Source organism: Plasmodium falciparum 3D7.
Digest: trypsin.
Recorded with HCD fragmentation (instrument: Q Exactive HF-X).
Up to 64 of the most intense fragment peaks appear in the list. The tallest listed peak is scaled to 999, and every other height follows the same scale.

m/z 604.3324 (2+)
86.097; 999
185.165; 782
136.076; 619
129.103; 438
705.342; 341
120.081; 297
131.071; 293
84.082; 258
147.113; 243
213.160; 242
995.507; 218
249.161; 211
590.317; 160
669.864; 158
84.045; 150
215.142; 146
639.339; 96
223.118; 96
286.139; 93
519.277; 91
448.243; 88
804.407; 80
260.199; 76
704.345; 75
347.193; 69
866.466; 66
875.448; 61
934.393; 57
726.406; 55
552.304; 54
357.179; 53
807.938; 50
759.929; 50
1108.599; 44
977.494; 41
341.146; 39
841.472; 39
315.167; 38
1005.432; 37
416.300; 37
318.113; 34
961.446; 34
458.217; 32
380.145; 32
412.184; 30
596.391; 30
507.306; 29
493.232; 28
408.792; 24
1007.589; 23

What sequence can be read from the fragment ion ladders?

The precursor ion at m/z 604.3324 carries charge 2+, so its neutral mass is 1206.650 Da.

y series | from C-terminus | start H2O + H+ (19.018):
y1 147.113: +128.095 = K
y2 260.199: +113.086 = L/I
y4 552.304: +292.105 = a gap consistent with E + Y
y5 639.339: +87.035 = S
y7 866.466: +227.127 = a gap consistent with A + R, or L/I + N, or Q + V
y8 995.507: +129.041 = E
y9 1108.599: +113.092 = L/I
Spacing between the final y ion and MH+: 99.06 = V

That gives VLE[227.127 Da]S[292.105 Da]LK; these steps do not settle the rest. Mass does not tell L from I, so L stands for either.

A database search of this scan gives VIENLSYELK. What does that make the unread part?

- NL: calculated 227.127, observed 227.127
- YE: calculated 292.106, observed 292.105
Whole peptide: calculated 1206.650 Da, measured 1206.650.

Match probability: 0.99
Peak identities: 84.045 is E-H2O immonium, 84.082 is K-NH3 immonium, 86.097 is L/I immonium, 129.103 is y1-H2O, 136.076 is Y immonium, 147.113 is y1, 185.165 is a2, 213.160 is b2, 260.199 is y2, 315.167 is int. NLS, 357.179 is int. IEN, 380.145 is int. SYE, 493.232 is int. LSYE, 552.304 is y4, 639.339 is y5, 866.466 is y7, 977.494 is y8-H2O, 995.507 is y8, 1108.599 is y9